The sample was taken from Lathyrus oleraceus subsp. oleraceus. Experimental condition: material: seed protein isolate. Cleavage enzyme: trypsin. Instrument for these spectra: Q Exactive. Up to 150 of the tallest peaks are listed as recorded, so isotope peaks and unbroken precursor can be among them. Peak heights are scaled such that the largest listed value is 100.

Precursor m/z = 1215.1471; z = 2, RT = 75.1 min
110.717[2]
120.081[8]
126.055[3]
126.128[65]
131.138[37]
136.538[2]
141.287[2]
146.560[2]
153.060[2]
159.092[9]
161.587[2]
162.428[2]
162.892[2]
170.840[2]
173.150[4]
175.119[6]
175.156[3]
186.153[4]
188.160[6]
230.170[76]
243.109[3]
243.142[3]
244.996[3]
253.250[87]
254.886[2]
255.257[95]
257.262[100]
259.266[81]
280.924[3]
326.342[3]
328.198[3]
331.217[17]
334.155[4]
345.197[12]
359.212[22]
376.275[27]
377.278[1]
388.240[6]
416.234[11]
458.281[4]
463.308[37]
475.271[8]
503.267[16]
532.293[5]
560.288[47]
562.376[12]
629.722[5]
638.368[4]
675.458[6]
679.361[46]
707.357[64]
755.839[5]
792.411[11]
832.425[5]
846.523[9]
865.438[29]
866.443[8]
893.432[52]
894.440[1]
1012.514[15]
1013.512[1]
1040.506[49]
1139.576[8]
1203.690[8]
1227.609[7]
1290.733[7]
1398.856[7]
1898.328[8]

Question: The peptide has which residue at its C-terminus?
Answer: Lysine, i.e. K.

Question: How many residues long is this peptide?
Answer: Number of residues: 20.

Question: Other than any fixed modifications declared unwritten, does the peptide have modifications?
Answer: Yes, namely a TMT 6/10/11-plex tag on the N-terminus and a TMT 6/10/11-plex tag on K20.

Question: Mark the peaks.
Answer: y1 at 376.28, y2 at 463.31, y3 at 562.38, y4 at 675.46, y6 at 846.52, y11 at 1203.69, y12 at 1290.73, b1 at 359.21, b2 at 416.23, b3 at 503.27, b4 at 560.29, b5 at 707.36, b6 at 893.43, b7 at 1040.51, b8 at 1139.58, a1 at 331.22, a2 at 388.24, a3 at 475.27, a4 at 532.29, a5 at 679.36, a6 at 865.44, a7 at 1012.51, int(AGN) at 243.11, imm. F at 120.08, imm. W at 159.09, intact tag at 230.17, tag reporter at 126.13, tag reporter at 131.14, y1 iso1 at 377.28, a6 iso1 at 866.44, b6 iso1 at 894.44, a7 iso1 at 1013.51

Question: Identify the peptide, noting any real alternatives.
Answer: (tmt)-EGSGFWFVSTGGAAGNLVSK(tmt)
Estimated confidence: confident
Alternatives: nothing close